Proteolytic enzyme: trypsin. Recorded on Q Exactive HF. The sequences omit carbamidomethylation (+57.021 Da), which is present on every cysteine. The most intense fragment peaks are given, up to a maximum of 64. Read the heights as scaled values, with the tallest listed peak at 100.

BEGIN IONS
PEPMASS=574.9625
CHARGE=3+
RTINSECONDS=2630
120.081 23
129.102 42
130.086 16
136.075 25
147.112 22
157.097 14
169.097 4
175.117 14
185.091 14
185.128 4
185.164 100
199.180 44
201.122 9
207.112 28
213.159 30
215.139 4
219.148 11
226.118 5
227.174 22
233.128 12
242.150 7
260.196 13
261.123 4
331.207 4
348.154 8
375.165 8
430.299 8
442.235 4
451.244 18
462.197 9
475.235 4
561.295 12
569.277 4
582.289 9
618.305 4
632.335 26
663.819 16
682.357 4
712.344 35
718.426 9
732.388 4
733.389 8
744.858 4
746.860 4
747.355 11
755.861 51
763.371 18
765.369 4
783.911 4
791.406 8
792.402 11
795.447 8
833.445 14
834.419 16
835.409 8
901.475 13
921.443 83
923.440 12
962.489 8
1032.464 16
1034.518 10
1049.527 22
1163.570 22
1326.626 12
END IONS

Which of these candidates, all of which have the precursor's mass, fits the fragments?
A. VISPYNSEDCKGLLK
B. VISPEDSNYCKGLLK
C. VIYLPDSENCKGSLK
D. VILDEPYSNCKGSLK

Answer A: VISPYNSEDCKGLLK. Matched b and y ions by option: 14 for A, 9 for B, 4 for C and 4 for D.

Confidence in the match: very high
Matched peaks:
147.112 y1
260.196 y2
430.299 y4
718.426 y6
833.445 y7
962.489 y8
1049.527 y9
1163.570 y10
582.289 y10(2+)
1326.626 y11
663.819 y11(2+)
712.344 y12(2+)
475.235 y12(3+)
755.861 y13(2+)
213.159 b2
129.102 y1-18
130.086 y1-17
746.860 y13-18(2+)
185.164 a2
157.097 internal SP-28
185.091 internal SP
201.122 internal IS
233.128 internal PY-28
261.123 internal PY
348.154 internal SPY
375.165 internal PYN
462.197 internal SPYN
136.075 imm Y
Likely co-fragmented peptide: ILSAMATEGVR (2+), giving y1 175.117, b2 227.174, y3 331.207, y5 561.295, y6 632.335, y7 763.371, y9 921.443